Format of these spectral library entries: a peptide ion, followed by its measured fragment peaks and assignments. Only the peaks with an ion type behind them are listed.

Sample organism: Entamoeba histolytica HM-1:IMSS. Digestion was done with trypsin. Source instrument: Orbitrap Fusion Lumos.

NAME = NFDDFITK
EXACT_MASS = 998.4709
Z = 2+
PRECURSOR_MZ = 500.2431
Peak	mz	relative abundance %	annotation
1	120.08	100	F immonium
2	129.10	31	y1-H2O
3	130.09	16	y1-NH3
4	147.11	32	y1
5	187.14	3	internal IT-CO
6	197.13	3	internal IT-H2O
7	215.14	8	internal IT
8	230.15	8	y2-H2O
9	231.06	3	internal DD
10	234.12	54	a2
11	235.11	8	internal FD-CO
12	245.09	4	b2-NH3
13	248.16	54	y2
14	262.12	5	b2
15	263.10	6	internal FD
16	360.12	3	b3-NH3
17	361.25	12	y3
18	378.13	25	internal FDD
19	491.21	3	internal DDFI
20	508.31	16	y4
21	525.20	2	internal FDDF
22	605.33	3	y5-H2O
23	623.34	29	y5
24	720.36	4	y6-H2O
25	738.37	47	y6
26	885.44	10	y7
END
Confidence: 0.99

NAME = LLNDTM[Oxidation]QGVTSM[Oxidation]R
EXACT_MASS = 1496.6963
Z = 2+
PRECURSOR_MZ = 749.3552
Peak	mz	relative abundance %	annotation
1	175.12	16	y1
2	199.18	100	a2
3	227.18	44	b2
4	228.13	11	internal LN
5	230.08	17	internal ND
6	249.09	6	internal TM[Oxidation]
7	276.10	5	internal M[Oxidation]Q
8	313.12	12	internal NDT-H2O
9	322.15	9	y2
10	331.12	11	internal NDT
11	341.22	12	b3
12	343.16	9	internal LND
13	345.19	14	y3-CH4SO
14	409.19	30	y3
15	446.24	30	y4-CH4SO
16	456.25	11	b4
17	471.21	4	y8++
18	478.16	7	internal NDTM[Oxidation]
19	510.23	68	y4
20	521.74	7	y9++
21	545.30	8	y5-CH4SO
22	557.29	5	b5
23	602.32	36	y6-CH4SO
24	609.30	15	y5
25	627.27	4	y11-H2O++
26	666.32	68	y6
27	717.35	5	precursor-CH4SO++
28	730.38	35	y7-CH4SO
29	776.37	4	y7-H2O
30	777.35	10	y7-NH3
31	794.38	47	y7
32	877.42	34	y8-CH4SO
33	941.42	26	y8
34	978.47	28	y9-CH4SO
35	1042.47	24	y9
36	1093.49	29	y10-CH4SO
37	1157.49	21	y10
38	1207.54	59	y11-CH4SO
39	1254.51	7	y11-NH3
40	1271.54	29	y11
END
Confidence: 0.99

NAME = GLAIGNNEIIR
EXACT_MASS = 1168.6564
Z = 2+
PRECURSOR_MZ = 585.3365
Peak	mz	relative abundance %	annotation
1	143.12	35	a2
2	157.13	27	internal LA-CO
3	158.09	3	y1-NH3
4	171.11	42	b2
5	175.12	14	y1
6	185.13	6	internal LA
7	199.18	8	internal II-CO
8	227.17	3	internal II
9	242.15	37	b3
10	270.19	4	y2-H2O
11	288.20	5	y2
12	401.29	5	y3
13	530.33	3	y4
14	644.37	6	y5
15	758.41	10	y6
16	798.41	6	y7-NH3
17	815.44	100	y7
18	928.52	27	y8
19	999.56	22	y9
END
Confidence: 0.99

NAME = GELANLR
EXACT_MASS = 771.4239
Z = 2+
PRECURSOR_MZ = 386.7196
Peak	mz	relative abundance %	annotation
1	84.04	9	E-H2O immonium
2	86.10	100	L/I immonium
3	87.06	2	N immonium
4	102.05	16	E immonium
5	157.13	8	internal LA-CO
6	158.09	4	y1-NH3
7	159.08	74	a2
8	175.12	23	y1
9	185.13	6	internal LA
10	186.09	4	internal AN
11	187.07	52	b2
12	200.14	2	internal NL-CO
13	215.14	6	internal EL-CO
14	228.13	3	internal NL
15	243.13	2	internal EL
16	271.18	7	y2-NH3
17	288.20	9	y2
18	293.69	6	y5++
19	299.17	6	internal LAN
20	300.16	5	b3
21	402.25	30	y3
22	456.26	7	y4-NH3
23	473.28	98	y4
24	569.34	5	y5-NH3
25	586.37	94	y5
END
Confidence: 0.99

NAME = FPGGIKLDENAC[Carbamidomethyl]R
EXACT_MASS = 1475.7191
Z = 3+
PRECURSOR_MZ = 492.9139
Peak	mz	relative abundance %	annotation
1	155.08	11	internal PG
2	158.09	6	y1-NH3
3	175.12	25	y1
4	201.12	7	internal LD-CO
5	212.10	14	internal PGG
6	217.13	19	a2
7	228.13	6	internal GGI
8	229.12	5	internal LD
9	242.19	10	internal IK
10	245.13	8	b2
11	325.19	12	internal PGGI
12	335.15	8	y2
13	406.19	16	y3
14	443.89	94	y12+++
15	503.24	30	y8++
16	520.23	22	y4
17	588.29	10	y10++
18	607.80	5	y11-H2O++
19	608.30	9	y11-NH3++
20	616.81	100	y11++
21	631.26	5	y5-H2O
22	649.27	30	y5
23	665.33	42	y12++
24	764.30	56	y6
25	877.38	62	y7
26	1005.48	24	y8
END
Confidence: 0.99